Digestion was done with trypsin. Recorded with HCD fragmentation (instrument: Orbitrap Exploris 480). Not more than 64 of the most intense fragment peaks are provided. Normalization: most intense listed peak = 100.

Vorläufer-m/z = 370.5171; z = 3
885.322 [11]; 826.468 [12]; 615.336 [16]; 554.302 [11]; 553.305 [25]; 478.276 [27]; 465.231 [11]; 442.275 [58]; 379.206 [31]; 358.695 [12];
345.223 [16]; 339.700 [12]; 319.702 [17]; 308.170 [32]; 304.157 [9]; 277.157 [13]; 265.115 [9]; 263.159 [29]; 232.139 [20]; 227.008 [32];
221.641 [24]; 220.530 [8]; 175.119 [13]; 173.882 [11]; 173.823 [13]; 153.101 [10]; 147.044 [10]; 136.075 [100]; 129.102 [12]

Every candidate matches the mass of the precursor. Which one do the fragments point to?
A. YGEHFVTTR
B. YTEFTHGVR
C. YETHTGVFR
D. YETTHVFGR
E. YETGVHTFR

Candidate D.

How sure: 0.99
Fragment assignments: 175.119 is y1, 232.139 is y2, 379.206 is y3, 478.276 is y4, 615.336 is y5, 308.170 is y5^2, 358.695 is y6^2, 465.231 is y8-17^2, 265.115 is a2, 136.075 is Imm-Y